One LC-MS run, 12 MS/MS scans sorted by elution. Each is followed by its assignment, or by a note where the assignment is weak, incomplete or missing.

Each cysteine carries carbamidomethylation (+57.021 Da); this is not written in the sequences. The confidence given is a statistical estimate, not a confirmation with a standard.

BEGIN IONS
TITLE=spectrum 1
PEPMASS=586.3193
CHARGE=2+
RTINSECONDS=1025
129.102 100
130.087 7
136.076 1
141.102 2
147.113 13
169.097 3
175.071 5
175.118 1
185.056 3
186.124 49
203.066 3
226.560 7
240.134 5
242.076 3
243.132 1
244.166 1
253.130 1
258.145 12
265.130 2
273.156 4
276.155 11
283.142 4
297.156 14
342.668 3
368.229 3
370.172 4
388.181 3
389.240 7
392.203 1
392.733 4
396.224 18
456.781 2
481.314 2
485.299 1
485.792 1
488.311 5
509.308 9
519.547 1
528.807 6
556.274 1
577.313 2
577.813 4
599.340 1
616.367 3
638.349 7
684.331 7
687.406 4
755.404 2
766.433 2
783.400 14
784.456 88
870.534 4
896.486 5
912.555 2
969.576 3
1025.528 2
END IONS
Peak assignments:
y1-H2O+: 129.102
y1-NH3+: 130.087
int(PA-CO): 141.102
y1+: 147.113
int(PA): 169.097
a2+: 175.071
b2-H2O+: 185.056
int(GK): 186.124
b2+: 203.066
b3-H2O+: 242.076
int(IE): 243.132
y2-H2O+: 258.145
int(SGK): 273.156
y2+: 276.155
int(PAQ): 297.156
b7++: 342.668
b4-H2O+: 370.172
b4+: 388.181
y3+: 389.240
b8++: 392.203
y7++: 392.733
int(PAQV): 396.224
y8++: 456.781
y4+: 488.311
int(PAQVI): 509.308
y10++: 528.807
b6+: 556.274
parent-H2O++: 577.313
parent-NH3++: 577.813
y5-NH3+: 599.340
y5+: 616.367
int(PAQVIE): 638.349
b7+: 684.331
y6+: 687.406
a8+: 755.404
b8+: 783.400
y7+: 784.456
b9+: 896.486
y8+: 912.555
y9+: 969.576
b10+: 1025.528
What it could be:
1. DSGKPAQVIEK 0.99
Calculated monoisotopic mass: 1170.6245 Da | Matched intensity: 92% | Organism: Fervidobacterium pennivorans | Observed mass: 1170.624 Da

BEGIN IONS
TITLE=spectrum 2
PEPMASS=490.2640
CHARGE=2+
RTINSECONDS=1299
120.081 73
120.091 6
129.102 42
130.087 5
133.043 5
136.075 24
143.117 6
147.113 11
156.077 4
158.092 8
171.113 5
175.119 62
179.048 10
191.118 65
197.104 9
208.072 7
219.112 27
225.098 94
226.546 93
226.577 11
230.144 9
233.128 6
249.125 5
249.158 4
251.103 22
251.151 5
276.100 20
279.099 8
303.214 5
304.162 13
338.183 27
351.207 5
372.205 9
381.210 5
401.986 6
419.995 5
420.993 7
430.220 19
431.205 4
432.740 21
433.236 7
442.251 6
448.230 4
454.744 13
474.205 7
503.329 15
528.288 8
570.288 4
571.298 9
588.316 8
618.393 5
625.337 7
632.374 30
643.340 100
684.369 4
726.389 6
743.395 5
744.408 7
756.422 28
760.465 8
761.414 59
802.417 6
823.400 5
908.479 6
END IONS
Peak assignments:
Imm-F: 120.081
y1-NH3+: 158.092
y1+: 175.119
a2+: 191.118
b2+: 219.112
y2+: 303.214
y6-H2O++: 372.205
y6++: 381.210
y7++: 454.744
y4+: 503.329
y5+: 632.374
y6+: 761.414
y7+: 908.479
What it could be:
1. AFEESLKR 0.99
Calculated monoisotopic mass: 978.5134 Da | Matched intensity: 33% | Organism: Fervidobacterium pennivorans | Observed mass: 978.513 Da

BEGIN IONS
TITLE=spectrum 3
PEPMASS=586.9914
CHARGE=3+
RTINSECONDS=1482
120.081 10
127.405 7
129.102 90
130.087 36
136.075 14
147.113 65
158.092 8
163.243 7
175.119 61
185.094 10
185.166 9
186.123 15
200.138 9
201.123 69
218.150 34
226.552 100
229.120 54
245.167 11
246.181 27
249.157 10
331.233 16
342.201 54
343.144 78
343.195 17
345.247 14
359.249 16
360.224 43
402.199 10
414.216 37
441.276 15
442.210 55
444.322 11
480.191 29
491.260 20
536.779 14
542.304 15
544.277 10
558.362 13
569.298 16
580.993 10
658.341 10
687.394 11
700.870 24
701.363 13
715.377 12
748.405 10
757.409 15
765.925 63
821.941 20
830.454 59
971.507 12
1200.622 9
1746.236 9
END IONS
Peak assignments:
y1-H2O+: 129.102
y1-NH3+: 130.087
y1+: 147.113
y2-H2O+: 200.138
a2+: 201.123
y2+: 218.150
b2+: 229.120
y3+: 331.233
y4+: 444.322
b9++: 536.779
parent-H2O+++: 580.993
b11++: 658.341
y6+: 687.394
y13-NH3++: 757.409
y13++: 765.925
y14-NH3++: 821.941
y14++: 830.454
b8+: 971.507
What it could be:
1. VESIREEKTNEIIAK 0.75
2. VESLREEKTNEIIAK 0.25
I/L variants: identical fragment masses.
Observed mass: 1757.952 Da

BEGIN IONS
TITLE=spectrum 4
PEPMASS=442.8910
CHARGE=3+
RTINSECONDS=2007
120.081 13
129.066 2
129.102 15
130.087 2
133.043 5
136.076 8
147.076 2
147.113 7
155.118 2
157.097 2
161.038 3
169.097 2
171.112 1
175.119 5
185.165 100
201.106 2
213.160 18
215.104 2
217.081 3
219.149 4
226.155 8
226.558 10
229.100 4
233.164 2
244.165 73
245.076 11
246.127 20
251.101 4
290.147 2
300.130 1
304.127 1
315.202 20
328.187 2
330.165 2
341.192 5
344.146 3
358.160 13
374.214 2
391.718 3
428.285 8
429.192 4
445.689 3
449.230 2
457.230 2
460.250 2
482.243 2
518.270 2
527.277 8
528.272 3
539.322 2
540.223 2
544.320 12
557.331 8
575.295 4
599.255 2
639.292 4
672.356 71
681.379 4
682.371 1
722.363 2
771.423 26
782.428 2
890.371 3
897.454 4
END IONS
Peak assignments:
a1+: 133.043
y1+: 175.119
a2+: 246.127
y6++: 341.192
y3+: 374.214
y7++: 391.718
y8++: 449.230
y10-H2O++: 518.270
y10++: 527.277
y5+: 544.320
y6+: 681.379
y7+: 782.428
y8+: 897.454
What it could be:
1. CIGVDTHGLAQR 0.90
Calculated monoisotopic mass: 1325.6510 Da | Matched intensity: 13% | Organism: Fervidobacterium pennivorans | Observed mass: 1325.651 Da
Further peaks fit a co-eluting peptide: LVDEIAPK, charge 2, m/z 442.76; its peaks: y1+ 147.113, b2+ 213.160, y2+ 244.165, y3+ 315.202, b3+ 328.187, y4+ 428.285, b4+ 457.230, y5+ 557.331, y6+ 672.356, y7+ 771.423

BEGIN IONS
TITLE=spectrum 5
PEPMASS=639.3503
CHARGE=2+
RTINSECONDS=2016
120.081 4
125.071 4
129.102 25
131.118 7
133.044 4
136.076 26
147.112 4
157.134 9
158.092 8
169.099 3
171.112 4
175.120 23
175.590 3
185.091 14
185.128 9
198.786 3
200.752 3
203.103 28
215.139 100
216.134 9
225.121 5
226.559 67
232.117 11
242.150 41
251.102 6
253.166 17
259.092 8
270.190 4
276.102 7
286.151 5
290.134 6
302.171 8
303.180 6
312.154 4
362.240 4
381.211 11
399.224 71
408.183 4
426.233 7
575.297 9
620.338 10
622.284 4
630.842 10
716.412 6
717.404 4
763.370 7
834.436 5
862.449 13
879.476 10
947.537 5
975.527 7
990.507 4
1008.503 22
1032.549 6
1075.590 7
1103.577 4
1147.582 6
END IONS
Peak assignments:
Imm-Y: 136.076
y1-NH3+: 158.092
y1+: 175.120
int(LGA): 242.150
b2-NH3+: 253.166
b2+: 270.190
y3-NH3+: 286.151
y3+: 303.180
parent-NH3++: 630.842
y7+: 716.412
b6+: 763.370
b7+: 862.449
y8+: 879.476
a8+: 947.537
b8+: 975.527
y9-H2O+: 990.507
y9+: 1008.503
b9+: 1032.549
a10+: 1075.590
b10+: 1103.577
y10-NH3+: 1147.582
What it could be:
1. LREYSNVLGAR 0.99
Calculated monoisotopic mass: 1276.6888 Da | Matched intensity: 33% | Organism: Fervidobacterium pennivorans | Observed mass: 1276.686 Da

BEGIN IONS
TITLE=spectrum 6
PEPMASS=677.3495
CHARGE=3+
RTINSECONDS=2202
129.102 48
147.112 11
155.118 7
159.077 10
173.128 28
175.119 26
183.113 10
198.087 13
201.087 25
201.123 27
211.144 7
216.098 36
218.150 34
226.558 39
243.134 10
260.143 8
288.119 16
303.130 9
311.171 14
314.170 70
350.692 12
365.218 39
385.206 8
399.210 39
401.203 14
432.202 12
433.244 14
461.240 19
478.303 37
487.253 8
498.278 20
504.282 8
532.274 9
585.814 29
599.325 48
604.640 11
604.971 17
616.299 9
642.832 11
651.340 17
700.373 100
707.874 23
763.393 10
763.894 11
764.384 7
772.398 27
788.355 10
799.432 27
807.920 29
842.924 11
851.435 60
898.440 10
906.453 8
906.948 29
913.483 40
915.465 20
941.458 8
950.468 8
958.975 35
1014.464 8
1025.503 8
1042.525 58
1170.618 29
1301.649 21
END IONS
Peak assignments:
int(SA): 159.077
a2+: 173.128
y1+: 175.119
b2-H2O+: 183.113
int(SQ-H2O): 198.087
int(AE): 201.087
b2+: 201.123
int(SQ): 216.098
int(EL): 243.134
int(MK): 260.143
int(SAE): 288.119
int(SQS): 303.130
b3-H2O+: 311.171
int(AEL): 314.170
y6++: 350.692
y3+: 399.210
int(SAEL): 401.203
b5+: 487.253
y4+: 498.278
y10++: 585.814
y5+: 599.325
b6+: 616.299
y11-NH3++: 642.832
y11++: 651.340
y6+: 700.373
y12++: 707.874
y13-H2O++: 763.393
y13-NH3++: 763.894
y13++: 772.398
y7+: 799.432
y14++: 807.920
y15-NH3++: 842.924
y15++: 851.435
y16-H2O++: 906.453
y16-NH3++: 906.948
y8+: 913.483
y16++: 915.465
y17-NH3++: 950.468
y17++: 958.975
y9-NH3+: 1025.503
y9+: 1042.525
y10+: 1170.618
y11+: 1301.649
What it could be:
1. LSQSAELMKENVTTVSHR 0.99
Calculated monoisotopic mass: 2029.0262 Da | Matched intensity: 75% | Organism: Fervidobacterium pennivorans | Observed mass: 2029.027 Da

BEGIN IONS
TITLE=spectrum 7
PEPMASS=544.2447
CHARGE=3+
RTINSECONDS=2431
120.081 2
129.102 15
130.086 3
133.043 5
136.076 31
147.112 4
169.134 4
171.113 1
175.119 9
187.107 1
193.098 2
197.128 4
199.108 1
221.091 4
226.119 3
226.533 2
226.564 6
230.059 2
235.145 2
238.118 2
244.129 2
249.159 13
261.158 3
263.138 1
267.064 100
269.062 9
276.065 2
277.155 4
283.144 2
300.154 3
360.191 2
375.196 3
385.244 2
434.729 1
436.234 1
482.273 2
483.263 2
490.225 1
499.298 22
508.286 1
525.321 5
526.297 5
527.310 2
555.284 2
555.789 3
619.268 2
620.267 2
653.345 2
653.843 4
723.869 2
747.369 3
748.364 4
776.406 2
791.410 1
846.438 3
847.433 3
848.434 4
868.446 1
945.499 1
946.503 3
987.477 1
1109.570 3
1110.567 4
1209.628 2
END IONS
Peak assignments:
y1-H2O+: 129.102
y1-NH3+: 130.086
a1+: 133.043
y1+: 147.112
y2-NH3+: 244.129
y2+: 261.158
b2+: 276.065
y7++: 434.729
y7+: 868.446
What it could be:
1. CDCDVIHEEIVNK 0.90
Calculated monoisotopic mass: 1629.7127 Da | Matched intensity: 11% | Organism: Fervidobacterium pennivorans | Observed mass: 1629.712 Da

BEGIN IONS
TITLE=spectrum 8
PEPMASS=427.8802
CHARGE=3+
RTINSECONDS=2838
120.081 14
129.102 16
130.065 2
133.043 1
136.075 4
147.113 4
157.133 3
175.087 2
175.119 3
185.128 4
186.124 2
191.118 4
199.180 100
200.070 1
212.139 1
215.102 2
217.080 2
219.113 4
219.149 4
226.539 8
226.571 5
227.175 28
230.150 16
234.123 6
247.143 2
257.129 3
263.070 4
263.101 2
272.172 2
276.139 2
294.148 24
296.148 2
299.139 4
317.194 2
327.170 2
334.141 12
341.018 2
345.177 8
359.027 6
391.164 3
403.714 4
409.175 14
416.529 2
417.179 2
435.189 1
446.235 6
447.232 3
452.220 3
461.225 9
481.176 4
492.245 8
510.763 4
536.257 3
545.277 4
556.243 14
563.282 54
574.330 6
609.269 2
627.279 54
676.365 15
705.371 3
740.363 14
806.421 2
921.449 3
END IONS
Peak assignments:
Imm-F: 120.081
y1+: 175.119
a2+: 234.123
y3+: 317.194
y7++: 403.714
y4+: 446.235
y8-H2O++: 452.220
y8++: 461.225
y9++: 510.763
y5+: 574.330
y6+: 705.371
y7+: 806.421
y8+: 921.449
What it could be:
1. NFVDTMKEAAR 0.90
Calculated monoisotopic mass: 1280.6183 Da | Matched intensity: 12% | Organism: Fervidobacterium pennivorans | Observed mass: 1280.619 Da
Further peaks fit a co-eluting peptide: LLAFDM[Oxidation]K, charge 2, m/z 427.23; its peaks: y1+ 147.113, b2+ 227.175, y2+ 294.148, y3+ 409.175, y4+ 556.243, y5+ 627.279, y6+ 740.363

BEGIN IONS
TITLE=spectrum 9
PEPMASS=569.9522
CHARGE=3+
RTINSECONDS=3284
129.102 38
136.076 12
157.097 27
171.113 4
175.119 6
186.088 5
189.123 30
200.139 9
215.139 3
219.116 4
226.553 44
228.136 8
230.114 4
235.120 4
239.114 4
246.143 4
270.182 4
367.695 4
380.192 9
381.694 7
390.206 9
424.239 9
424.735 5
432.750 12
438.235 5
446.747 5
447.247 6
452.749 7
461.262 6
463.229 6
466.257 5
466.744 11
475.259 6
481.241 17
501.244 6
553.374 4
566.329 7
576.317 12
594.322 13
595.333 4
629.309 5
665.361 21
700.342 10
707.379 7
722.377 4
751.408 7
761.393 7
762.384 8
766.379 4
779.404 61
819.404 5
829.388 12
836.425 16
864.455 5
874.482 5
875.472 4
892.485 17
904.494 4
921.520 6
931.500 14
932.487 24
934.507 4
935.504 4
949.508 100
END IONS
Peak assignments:
Imm-Y: 136.076
y1+: 175.119
a2+: 219.116
y7-NH3++: 463.229
y3+: 501.244
y4+: 629.309
y5+: 700.342
y11-H2O++: 722.377
b6+: 766.379
y6+: 829.388
What it could be:
1. M[Oxidation]VDKLYIEAQYYR 0.90
Calculated monoisotopic mass: 1706.8338 Da | Matched intensity: 9% | Organism: Fervidobacterium pennivorans | Observed mass: 1706.835 Da

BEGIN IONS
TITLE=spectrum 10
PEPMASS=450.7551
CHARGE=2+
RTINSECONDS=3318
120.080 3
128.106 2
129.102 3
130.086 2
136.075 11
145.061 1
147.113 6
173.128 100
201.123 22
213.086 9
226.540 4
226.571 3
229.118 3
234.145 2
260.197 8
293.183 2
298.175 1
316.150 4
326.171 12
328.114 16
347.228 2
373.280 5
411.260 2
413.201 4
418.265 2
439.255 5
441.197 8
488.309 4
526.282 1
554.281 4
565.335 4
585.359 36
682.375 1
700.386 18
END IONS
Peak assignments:
y1-H2O+: 129.102
y1-NH3+: 130.086
y1+: 147.113
a2+: 173.128
b2+: 201.123
int(DP): 213.086
int(LD): 229.118
y2+: 260.197
y5++: 293.183
b3+: 316.150
int(LDP): 326.171
int(DPD): 328.114
y3+: 373.280
b4+: 413.201
int(PDIL): 439.255
int(LDPD): 441.197
y4+: 488.309
y5+: 585.359
y6-H2O+: 682.375
y6+: 700.386
What it could be:
1. SLDPDILK 0.50
2. SLDPDIIK 0.50
I/L variants: identical fragment masses.
Observed mass: 899.496 Da

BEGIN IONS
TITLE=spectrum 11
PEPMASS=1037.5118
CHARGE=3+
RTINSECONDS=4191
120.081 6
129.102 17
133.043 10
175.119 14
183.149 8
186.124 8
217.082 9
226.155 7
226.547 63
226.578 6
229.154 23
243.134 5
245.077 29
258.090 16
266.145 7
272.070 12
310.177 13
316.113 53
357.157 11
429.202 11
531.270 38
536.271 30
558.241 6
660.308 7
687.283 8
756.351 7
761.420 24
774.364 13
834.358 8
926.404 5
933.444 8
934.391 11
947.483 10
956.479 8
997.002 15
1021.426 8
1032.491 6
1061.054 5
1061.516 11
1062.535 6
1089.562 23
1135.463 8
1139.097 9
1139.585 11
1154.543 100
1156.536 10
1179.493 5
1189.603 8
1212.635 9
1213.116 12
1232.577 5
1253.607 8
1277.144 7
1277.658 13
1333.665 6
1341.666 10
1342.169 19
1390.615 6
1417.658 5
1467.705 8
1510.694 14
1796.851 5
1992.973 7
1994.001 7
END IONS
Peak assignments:
Imm-F: 120.081
y1-H2O+: 129.102
int(GK): 186.124
a2+: 217.082
int(KP): 226.155
int(LE): 243.134
b2+: 245.077
y2+: 310.177
b3+: 316.113
b4+: 429.202
y9++: 531.270
y4+: 536.271
b5+: 558.241
b6+: 687.283
y6+: 761.420
b7+: 834.358
y8+: 947.483
y17++: 997.002
y18++: 1061.054
y9+: 1061.516
y19++: 1089.562
y20++: 1139.097
y10+: 1189.603
y21++: 1212.635
y22++: 1277.144
y23++: 1341.666
y23++ iso1: 1342.169
y12+: 1467.705
y15+: 1796.851
y17+: 1992.973
What it could be:
1. DEALEEFVGKPVSEIYDKNGEPKPEYK 0.99
Calculated monoisotopic mass: 3109.5132 Da | Matched intensity: 47% | Organism: Fervidobacterium pennivorans | Observed mass: 3109.514 Da

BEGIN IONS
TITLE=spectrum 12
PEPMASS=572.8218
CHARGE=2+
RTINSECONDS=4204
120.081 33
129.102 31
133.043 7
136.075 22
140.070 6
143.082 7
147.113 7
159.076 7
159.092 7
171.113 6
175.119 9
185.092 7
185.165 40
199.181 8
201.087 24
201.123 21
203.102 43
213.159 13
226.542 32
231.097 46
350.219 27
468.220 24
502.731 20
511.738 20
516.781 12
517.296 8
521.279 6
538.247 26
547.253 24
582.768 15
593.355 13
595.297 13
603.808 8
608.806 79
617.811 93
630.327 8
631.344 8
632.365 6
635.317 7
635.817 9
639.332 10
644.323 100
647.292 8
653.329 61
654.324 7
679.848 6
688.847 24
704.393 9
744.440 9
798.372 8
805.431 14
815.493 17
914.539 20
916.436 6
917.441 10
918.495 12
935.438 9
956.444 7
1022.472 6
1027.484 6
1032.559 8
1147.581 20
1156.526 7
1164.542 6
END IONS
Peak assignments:
y1-H2O+: 129.102
y1+: 147.113
Imm-W: 159.092
a2+: 203.102
b2+: 231.097
y5+: 631.344
y6+: 744.440
y7+: 815.493
y8+: 914.539
What it could be:
1. TEVAINWALK 0.90
Calculated monoisotopic mass: 1143.6288 Da | Matched intensity: 16% | Organism: Fervidobacterium pennivorans | Observed mass: 1143.629 Da

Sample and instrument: Organism: Fervidobacterium pennivorans DSM 9078. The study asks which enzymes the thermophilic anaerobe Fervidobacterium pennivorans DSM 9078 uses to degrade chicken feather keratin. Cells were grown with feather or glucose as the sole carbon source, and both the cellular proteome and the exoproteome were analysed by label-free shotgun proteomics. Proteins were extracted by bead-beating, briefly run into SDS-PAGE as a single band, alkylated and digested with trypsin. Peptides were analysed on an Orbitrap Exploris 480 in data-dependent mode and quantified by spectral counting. The sample: strain: DSM 9078; genome: CP003260. Enzyme: trypsin. The mass spectrometer was Orbitrap Exploris 480.